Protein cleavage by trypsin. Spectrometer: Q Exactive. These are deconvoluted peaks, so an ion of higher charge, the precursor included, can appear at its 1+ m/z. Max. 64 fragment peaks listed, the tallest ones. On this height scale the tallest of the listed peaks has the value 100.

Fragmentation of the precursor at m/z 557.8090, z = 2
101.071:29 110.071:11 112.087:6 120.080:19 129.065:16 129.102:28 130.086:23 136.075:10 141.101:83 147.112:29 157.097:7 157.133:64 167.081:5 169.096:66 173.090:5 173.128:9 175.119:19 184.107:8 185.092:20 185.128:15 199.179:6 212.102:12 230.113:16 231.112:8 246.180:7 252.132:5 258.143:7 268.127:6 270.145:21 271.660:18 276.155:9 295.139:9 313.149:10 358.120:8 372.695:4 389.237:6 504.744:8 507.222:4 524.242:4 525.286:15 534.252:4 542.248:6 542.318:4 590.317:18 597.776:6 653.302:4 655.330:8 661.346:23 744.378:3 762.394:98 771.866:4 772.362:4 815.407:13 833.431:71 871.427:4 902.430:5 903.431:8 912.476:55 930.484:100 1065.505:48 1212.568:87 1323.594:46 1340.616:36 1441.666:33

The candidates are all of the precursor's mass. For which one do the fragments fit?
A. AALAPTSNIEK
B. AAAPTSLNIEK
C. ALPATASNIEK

Option C. Matched b and y fragment ions: 4 for A, 3 for B and 9 for C.

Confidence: almost certain
Fragment ions:
y1-H2O	129.102
y1-NH3	130.086
y1	147.112
a2	157.133
b2	185.128
internal PAT-H2O	252.132
y2-H2O	258.143
internal PAT	270.145
y2	276.155
y7-H2O++	372.695
y3	389.237
y5	590.317
y6	661.346
y7-H2O	744.378
y7	762.394
y8	833.431
y9-H2O	912.476
y9	930.484